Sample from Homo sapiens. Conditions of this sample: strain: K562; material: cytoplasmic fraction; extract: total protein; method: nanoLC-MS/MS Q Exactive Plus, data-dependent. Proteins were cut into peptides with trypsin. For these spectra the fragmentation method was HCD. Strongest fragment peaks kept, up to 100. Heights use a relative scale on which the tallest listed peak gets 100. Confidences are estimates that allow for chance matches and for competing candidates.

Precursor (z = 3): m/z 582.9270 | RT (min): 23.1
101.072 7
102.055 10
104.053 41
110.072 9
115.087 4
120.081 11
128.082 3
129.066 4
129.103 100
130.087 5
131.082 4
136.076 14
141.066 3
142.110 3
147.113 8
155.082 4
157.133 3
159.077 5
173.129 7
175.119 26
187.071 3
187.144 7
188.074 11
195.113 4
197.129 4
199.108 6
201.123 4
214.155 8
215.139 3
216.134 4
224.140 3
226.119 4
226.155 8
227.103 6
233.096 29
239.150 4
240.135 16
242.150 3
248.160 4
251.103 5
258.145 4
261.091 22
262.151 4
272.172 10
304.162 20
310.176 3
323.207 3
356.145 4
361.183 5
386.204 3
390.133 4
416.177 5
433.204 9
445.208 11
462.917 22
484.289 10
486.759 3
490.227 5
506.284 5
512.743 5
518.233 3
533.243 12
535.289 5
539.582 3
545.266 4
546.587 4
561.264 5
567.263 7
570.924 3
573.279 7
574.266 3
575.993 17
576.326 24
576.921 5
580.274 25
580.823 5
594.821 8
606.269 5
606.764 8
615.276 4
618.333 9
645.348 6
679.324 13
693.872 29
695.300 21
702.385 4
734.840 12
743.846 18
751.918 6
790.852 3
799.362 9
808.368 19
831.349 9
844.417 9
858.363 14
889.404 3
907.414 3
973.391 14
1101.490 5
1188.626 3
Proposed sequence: MEEKQKDYDFEER (confidence 99%)
Chemical formula: C74H111N19O28S | Calculated monoisotopic mass: 1745.7567 Da | Precursor mass error: +1.4 ppm | Bond coverage: 12 of 12 | Protein: Zinc finger matrin-type protein 2 (ZMAT2, Q96NC0) | Position in protein: 133-145 | Neutral mass: 1745.759 Da | Residues the ladder does not order: none
Annotation: [(101.072, "Q immonium"), (102.055, "E immonium"), (104.053, "M immonium"), (120.081, "F immonium"), (136.076, "Y immonium"), (175.119, "y1"), (233.096, "a2"), (240.135, "internal-EK-H2O"), (251.103, "b4-NH3^2"), (258.145, "internal-EK"), (261.091, "b2"), (304.162, "y2"), (386.204, "internal-EKQ"), (390.133, "b3"), (416.177, "y3-NH3"), (433.204, "y3"), (445.208, "b7^2"), (518.233, "b4"), (576.921, "precursor-H2O^3"), (580.274, "y4"), (606.269, "y9-H2O^2"), (606.764, "y9-NH3^2"), (615.276, "y9^2"), (679.324, "y10^2"), (695.300, "y5"), (734.840, "y11-H2O^2"), (743.846, "y11^2"), (799.362, "y12-H2O^2"), (808.368, "y12^2"), (858.363, "y6"), (889.404, "b7"), (973.391, "y7"), (1101.490, "y8")]